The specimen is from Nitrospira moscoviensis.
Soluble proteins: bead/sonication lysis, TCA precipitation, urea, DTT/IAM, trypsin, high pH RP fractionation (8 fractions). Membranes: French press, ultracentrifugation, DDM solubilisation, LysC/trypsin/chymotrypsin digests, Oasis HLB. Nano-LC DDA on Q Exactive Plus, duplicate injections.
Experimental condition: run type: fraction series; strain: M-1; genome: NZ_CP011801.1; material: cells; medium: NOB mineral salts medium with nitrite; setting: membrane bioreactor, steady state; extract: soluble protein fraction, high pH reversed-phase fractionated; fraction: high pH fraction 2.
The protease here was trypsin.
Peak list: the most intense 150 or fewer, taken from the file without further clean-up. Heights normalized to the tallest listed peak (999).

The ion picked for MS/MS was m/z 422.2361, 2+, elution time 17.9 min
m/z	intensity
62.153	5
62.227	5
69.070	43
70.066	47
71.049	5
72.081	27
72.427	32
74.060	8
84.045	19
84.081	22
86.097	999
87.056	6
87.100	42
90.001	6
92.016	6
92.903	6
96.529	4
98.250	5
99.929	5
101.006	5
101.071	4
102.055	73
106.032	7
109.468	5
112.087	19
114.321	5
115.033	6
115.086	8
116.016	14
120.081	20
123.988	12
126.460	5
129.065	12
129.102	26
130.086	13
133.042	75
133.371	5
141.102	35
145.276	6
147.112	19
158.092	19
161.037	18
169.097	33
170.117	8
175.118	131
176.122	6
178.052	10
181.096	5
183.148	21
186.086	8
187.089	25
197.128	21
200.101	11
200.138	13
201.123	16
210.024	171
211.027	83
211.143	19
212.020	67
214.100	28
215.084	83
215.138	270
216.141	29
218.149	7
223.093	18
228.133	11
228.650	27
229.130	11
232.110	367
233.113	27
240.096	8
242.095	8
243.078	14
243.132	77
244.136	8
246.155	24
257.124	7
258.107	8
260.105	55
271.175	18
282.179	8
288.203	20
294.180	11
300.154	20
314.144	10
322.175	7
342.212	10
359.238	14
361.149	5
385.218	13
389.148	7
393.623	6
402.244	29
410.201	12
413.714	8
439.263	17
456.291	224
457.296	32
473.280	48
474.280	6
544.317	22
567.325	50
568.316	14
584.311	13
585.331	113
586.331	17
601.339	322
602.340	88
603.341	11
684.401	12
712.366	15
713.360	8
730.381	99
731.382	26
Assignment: IEGAANLR, almost certain
Molecular formula: C35H62N12O12; Calculated monoisotopic mass: 842.4610 Da; Intensity explained: 53%; Bonds covered: 7 of 7; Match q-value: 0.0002; Organism: Nitrospira moscoviensis; Order not shown by the fragments: none
Ions assigned: y1 (175.12), y2 (288.20), y3 (402.24), y4 (473.28), y5 (544.32), y6 (601.34), y7 (730.38), b2 (243.13), b3 (300.15), y1-NH3 (158.09), y2-NH3 (271.18), y3-NH3 (385.22), y6-NH3 (584.31), y7-H2O (712.37), a2 (215.14), internal GA-CO (101.07), internal GA (129.07), internal AN (186.09), internal GAA (200.10), internal NL-CO (200.14), internal NL (228.13), internal EGA-H2O (240.10), internal AAN (257.12), internal EGA (258.11), internal GAAN (314.14), E-H2O immonium (84.05), L/I immonium (86.10), N immonium (87.06), E immonium (102.06), R-NH3 immonium (112.09), L/I immonium+i (87.10), y1+i (176.12), a2+i (216.14), b2+i (244.14), y4+i (474.28), y6+i (602.34), y6+2i (603.34), y7+i (731.38)